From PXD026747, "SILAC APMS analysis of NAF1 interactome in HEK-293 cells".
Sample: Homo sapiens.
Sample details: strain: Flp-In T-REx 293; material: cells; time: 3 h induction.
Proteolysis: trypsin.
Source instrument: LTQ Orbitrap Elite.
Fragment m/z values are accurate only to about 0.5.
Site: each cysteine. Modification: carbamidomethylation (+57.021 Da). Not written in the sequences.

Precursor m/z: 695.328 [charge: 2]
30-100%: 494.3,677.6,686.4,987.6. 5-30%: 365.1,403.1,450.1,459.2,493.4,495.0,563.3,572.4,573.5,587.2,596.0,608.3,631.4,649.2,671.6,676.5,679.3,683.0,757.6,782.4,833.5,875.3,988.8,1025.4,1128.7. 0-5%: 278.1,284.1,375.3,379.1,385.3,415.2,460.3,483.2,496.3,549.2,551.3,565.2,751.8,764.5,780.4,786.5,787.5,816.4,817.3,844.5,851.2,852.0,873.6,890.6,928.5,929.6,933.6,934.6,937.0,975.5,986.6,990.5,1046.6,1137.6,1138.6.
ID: TDGEPGPQGWSPR[+6.0201], very strong
Modified residues: a heavy SILAC label on R13
Formula: C53[13C]6H86N18O21
Calculated monoisotopic mass: 1388.6416 Da
Cleavages seen: 7 of 12
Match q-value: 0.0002
Protein: dCTP pyrophosphatase 1 (DCTPP1, Q9H773)
Taxon: Homo sapiens
Observed mass: 1388.641 Da
Order not shown by the fragments: T1-D2, G3-E4, P5-G6, P7-Q8, P12-R13
Marked peaks:
278.1,y2
365.1,y3
385.3,b4-H2O
403.1,b4
494.3,y9²⁺
551.3,y4
587.2,y11²⁺
608.3,y5
686.4,precursor-H2O²⁺
782.4,b8
816.4,y7-NH3
833.5,y7
987.6,y9
988.8,y9 13C
1025.4,b10